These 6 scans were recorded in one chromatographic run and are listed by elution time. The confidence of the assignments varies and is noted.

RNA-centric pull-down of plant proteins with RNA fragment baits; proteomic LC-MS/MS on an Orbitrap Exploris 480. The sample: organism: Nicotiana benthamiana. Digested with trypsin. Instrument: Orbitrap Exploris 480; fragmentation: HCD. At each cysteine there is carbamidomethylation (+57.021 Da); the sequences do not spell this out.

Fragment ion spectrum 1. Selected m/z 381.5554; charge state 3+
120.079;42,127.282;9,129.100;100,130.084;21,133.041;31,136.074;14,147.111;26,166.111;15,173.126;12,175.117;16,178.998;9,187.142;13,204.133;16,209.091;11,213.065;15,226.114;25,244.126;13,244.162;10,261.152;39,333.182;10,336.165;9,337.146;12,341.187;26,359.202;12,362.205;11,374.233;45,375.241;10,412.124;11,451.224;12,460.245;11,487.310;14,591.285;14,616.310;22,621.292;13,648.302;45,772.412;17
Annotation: nothing assigned
Candidates: unknown

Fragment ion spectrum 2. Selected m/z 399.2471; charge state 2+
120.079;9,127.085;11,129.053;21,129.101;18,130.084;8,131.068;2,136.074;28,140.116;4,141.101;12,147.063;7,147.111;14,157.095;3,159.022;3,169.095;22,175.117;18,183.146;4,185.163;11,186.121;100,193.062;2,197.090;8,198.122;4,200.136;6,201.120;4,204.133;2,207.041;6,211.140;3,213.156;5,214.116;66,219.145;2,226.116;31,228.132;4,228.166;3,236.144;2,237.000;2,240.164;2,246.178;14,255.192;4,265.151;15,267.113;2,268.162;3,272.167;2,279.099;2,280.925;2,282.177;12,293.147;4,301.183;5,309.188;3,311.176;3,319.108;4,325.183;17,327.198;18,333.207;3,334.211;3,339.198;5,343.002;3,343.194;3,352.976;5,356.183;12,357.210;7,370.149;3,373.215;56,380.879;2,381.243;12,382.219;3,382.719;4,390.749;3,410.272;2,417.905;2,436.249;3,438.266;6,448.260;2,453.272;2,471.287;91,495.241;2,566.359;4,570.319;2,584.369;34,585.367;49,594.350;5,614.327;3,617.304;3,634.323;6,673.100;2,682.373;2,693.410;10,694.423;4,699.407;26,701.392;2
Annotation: nothing assigned
Candidates: unknown

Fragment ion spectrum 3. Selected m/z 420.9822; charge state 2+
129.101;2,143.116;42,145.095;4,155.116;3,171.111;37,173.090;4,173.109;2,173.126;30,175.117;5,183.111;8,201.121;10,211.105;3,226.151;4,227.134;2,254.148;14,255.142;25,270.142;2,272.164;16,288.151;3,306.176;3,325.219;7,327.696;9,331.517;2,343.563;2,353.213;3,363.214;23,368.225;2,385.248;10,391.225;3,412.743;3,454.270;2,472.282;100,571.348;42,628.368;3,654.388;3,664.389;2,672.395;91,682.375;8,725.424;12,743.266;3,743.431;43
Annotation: nothing assigned
Candidates: no confident match

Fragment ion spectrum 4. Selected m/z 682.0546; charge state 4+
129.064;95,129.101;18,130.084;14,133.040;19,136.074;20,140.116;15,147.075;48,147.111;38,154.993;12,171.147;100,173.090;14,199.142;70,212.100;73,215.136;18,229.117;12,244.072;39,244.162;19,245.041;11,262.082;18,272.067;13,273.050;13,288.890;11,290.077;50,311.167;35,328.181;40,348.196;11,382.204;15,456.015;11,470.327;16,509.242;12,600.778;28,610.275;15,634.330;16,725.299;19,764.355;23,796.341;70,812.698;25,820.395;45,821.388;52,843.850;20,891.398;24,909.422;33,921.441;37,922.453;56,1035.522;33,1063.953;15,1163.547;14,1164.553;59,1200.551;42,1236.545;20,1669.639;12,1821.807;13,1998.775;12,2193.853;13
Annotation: 147.111 -> y(1) | 725.299 -> y(6) | 796.341 -> y(7) | 909.422 -> y(8) | 1200.551 -> y(11) | 600.778 -> y(11)^2 | 891.398 -> y(16)^2 | 812.698 -> y(22)^3 | 290.077 -> b(2) | 129.101 -> y(1)-H2O | 130.084 -> y(1)-NH3 | 272.067 -> b(2)-H2O | 262.082 -> a(2) | 311.167 -> internal PNV | 382.204 -> internal PNVA | 133.040 -> Imm-C(cam)
Candidates:
  ECPNVAICHNCGLPGHIASECTTK | probable, 90%
Mods: only the fixed ones
Explained intensity: 29%
Likely co-fragmented peptide: VVELTGETASDLK/2 at m/z 681.36, with 199.142 -> b(2) | 328.181 -> b(3) | 634.330 -> y(6) | 820.395 -> y(8) | 921.441 -> y(9)

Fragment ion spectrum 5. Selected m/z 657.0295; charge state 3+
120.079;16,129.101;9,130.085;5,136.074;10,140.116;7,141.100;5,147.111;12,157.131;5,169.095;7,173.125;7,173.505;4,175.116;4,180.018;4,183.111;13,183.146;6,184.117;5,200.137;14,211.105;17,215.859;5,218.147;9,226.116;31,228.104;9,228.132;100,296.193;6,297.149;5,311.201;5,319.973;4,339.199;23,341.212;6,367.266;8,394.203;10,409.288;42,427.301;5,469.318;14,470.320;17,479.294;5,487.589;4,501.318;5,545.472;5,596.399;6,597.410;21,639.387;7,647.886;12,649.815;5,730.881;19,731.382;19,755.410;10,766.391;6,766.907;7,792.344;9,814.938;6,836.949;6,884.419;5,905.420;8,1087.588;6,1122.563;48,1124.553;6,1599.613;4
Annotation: 147.111 -> y(1) | 218.147 -> y(2) | 1122.563 -> y(10) | 730.881 -> y(13)^2 | 228.132 -> b(2) | 341.212 -> b(3) | 129.101 -> y(1)-H2O | 130.085 -> y(1)-NH3 | 211.105 -> b(2)-NH3 | 200.137 -> a(2) | 339.199 -> internal PQI | 394.203 -> internal PAPQ | 731.382 -> y(13)^2 M+1
Candidates:
  LNLPAPQIPDHELEAIAK | probable, 90%
Mods: none
Explained intensity: 43%

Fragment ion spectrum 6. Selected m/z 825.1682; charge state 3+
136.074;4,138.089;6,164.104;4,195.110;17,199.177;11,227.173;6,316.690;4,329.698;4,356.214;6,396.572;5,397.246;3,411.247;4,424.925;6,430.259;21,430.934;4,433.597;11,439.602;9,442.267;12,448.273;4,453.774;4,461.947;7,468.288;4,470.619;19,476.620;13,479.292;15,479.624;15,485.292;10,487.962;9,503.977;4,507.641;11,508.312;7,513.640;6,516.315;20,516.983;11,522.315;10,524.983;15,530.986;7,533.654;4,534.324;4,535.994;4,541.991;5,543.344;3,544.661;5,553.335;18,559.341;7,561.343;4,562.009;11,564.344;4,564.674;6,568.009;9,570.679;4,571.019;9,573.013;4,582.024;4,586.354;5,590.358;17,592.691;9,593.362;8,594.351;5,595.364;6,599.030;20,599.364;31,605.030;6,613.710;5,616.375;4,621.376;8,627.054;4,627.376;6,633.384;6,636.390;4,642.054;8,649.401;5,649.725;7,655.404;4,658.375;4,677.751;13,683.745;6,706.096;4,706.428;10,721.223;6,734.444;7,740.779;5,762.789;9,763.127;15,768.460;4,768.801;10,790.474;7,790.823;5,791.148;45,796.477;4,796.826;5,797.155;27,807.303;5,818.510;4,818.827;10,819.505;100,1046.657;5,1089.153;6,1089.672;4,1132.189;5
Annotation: nothing assigned
Candidates: unknown